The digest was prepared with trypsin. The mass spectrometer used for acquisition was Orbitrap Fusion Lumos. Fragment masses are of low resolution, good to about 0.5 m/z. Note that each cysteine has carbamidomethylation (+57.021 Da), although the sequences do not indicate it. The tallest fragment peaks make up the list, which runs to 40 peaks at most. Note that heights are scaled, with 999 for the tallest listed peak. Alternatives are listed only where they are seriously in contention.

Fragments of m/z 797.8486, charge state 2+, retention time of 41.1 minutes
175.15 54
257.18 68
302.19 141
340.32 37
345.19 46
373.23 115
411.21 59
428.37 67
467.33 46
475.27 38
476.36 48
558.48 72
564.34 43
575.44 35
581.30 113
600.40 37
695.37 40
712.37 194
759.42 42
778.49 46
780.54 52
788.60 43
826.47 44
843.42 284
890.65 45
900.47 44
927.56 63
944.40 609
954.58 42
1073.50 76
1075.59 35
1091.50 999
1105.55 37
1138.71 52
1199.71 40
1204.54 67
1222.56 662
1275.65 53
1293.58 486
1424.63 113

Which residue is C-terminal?
Arginine (R)

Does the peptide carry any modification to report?
No, there is none to report.

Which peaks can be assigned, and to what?
- 175.15: y1+
- 467.33: y3+
- 581.30: y4+
- 712.37: y5+
- 843.42: y6+
- 944.40: y7+
- 1091.50: y8+
- 1222.56: y9+
- 1293.58: y10+
- 1424.63: y11+
- 302.19: b3+
- 373.23: b4+
- 564.34: y4-NH3+
- 695.37: y5-NH3+
- 826.47: y6-NH3+
- 1073.50: y8-H2O+
- 1204.54: y9-H2O+
- 1275.65: y10-H2O+
- 345.19: a4+
- 476.36: a5+

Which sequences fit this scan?
GLMAMFTMMNYER
Confidence: firm
Other possibilities: -

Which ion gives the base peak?
That's y8+ at m/z 1091.50, in other words the last 8 residues (FTMMNYER), charge 1+.

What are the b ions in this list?
b3 and b4.

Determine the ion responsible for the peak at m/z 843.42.
The peak at m/z 843.42 is the ion y6+, which here means the last 6 residues (MMNYER), charge 1+.

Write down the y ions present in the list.
y1, y3, y4, y5, y6, y7, y8, y9, y10 and y11.